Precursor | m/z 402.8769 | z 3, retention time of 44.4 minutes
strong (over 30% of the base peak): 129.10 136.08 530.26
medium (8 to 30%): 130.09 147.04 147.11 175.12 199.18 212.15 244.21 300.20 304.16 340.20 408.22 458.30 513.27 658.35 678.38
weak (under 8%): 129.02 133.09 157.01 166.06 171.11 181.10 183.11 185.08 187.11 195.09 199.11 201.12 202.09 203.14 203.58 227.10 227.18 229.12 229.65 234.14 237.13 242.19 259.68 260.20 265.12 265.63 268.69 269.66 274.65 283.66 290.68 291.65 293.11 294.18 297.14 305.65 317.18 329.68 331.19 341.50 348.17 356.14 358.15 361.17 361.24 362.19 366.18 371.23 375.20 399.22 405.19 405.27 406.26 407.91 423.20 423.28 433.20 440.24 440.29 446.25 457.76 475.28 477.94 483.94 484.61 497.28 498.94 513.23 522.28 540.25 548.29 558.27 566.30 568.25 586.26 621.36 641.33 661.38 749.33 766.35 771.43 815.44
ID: YEVHGYPTLK (0.99)
Modifications: none; Explained intensity: 47%; Bond coverage: 9 of 9; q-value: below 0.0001; Organism: Entamoeba histolytica; Observed mass: 1205.609 Da; Stretches of unproven order: none
Peak labels:
129.10  y1-H2O
130.09  y1-NH3
136.08  immonium Y
147.11  y1
229.65  y4++
242.19  y2-H2O
260.20  y2
265.12  a2
293.11  b2
348.17  EVH-H2O internal
358.15  HGY internal
361.24  y3
366.18  EVH internal
399.22  y7-H2O++
408.22  y7++
423.20  EVHG internal
440.29  y4-H2O
457.76  y8++
458.30  y4
513.27  y9-H2O++
522.28  y9++
558.27  a5
568.25  b5-H2O
586.26  b5
621.36  y5
678.38  y6
749.33  b6
815.44  y7

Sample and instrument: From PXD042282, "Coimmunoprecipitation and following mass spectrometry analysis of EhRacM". Species: Entamoeba histolytica HM-1:IMSS. Recorded for this sample: strain: HM-1:IMSS; material: trophozoites; genotype: HA-EhRacM overexpression; treatment: DSP crosslinking; medium: BIS medium; extract: anti-HA co-immunoprecipitation eluate. Protease for the digest: trypsin. Tandem mass spectra were obtained on Orbitrap Fusion Lumos.